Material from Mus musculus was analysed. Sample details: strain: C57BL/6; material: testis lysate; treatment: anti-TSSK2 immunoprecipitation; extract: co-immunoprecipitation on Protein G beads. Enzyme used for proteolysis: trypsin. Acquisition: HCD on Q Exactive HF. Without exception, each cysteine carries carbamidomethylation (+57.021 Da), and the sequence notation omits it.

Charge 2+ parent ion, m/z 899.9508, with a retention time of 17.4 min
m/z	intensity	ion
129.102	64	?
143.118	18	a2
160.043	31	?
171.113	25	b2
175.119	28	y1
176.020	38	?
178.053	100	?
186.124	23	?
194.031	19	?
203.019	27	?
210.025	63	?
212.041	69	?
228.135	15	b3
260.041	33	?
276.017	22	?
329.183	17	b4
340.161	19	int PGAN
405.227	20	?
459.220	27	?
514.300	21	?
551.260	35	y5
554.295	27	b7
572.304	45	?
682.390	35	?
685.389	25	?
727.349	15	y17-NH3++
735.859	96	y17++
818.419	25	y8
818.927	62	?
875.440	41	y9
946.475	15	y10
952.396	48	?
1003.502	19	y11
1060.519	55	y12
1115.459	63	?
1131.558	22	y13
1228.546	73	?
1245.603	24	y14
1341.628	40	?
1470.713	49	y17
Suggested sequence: AVGTPGANAGGAGPGISAMSR, 99%
Chemical formula: C73H123N25O26S | Theoretical neutral mass: 1797.8792 Da | Error: +4.4 ppm | Explained intensity: 37% | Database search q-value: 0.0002 | From protein: Protein PRRC2A (Prrc2a, Q7TSC1) | Species: Mus musculus | Neutral mass: 1797.887 Da | Order taken from the database: A1-V2, P5-A7, P14-I16, S17-S20
Probably co-isolated: TGDGKILYSQCGDVMR/2 at m/z 900.43, with y3 405.23, b5 459.22, b6 572.30, b7 685.39, y8 952.40, y9 1115.46, y10 1228.55, y11 1341.63